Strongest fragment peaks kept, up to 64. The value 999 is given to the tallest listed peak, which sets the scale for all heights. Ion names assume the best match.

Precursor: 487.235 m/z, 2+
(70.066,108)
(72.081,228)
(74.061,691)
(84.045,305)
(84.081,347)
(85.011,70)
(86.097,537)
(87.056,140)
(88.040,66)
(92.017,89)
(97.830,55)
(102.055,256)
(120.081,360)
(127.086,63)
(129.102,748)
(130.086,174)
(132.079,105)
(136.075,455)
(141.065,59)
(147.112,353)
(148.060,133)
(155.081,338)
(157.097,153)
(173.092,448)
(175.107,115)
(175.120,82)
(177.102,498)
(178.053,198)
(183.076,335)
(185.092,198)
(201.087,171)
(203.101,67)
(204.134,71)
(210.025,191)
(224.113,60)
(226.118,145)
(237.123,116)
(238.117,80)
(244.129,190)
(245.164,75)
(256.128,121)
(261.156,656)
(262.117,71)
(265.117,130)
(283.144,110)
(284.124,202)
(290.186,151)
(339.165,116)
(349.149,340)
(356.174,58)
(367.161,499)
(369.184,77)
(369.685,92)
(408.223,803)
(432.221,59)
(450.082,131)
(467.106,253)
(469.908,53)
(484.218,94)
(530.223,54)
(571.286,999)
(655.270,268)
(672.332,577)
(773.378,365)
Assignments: 74.061 (imm T); 84.045 (imm E-H2O); 84.081 (imm K-NH3); 87.056 (imm N); 102.055 (a1); 120.081 (imm F); 129.102 (y1-H2O); 130.086 (y1-NH3); 136.075 (imm Y); 147.112 (y1); 173.092 (a2); 175.107 (int TT-CO); 183.076 (b2-H2O); 185.092 (int TT-H2O); 201.087 (b2); 203.101 (int TT); 237.123 (int TY-CO); 244.129 (y2-NH3); 261.156 (y2); 262.117 (int FN); 265.117 (int TY); 284.124 (b3-H2O); 408.223 (y3); 571.286 (y4); 672.332 (y5); 773.378 (y6)
Plausible peptides: {"EATTYFNK": "secure"}
PTMs: none; Formula: C44H64N10O15; Theoretical neutral mass: 972.4553 Da; Share of listed intensity explained: 61%; Neutral mass: 972.455 Da

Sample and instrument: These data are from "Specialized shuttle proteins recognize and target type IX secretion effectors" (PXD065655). Material from Flavobacterium johnsoniae was analysed. Conditions of this sample: strain: CJ1827 (streptomycin-resistant derivative of ATCC 17061); material: cell lysate; medium: Casitone Yeast Extract (CYE); extract: anti-GFP co-immunoprecipitation after DSSO cross-linking. The digestion used trypsin. Source instrument: Q Exactive Plus. Multiply charged fragments may be listed at their singly charged m/z, since the data were charge-deconvoluted.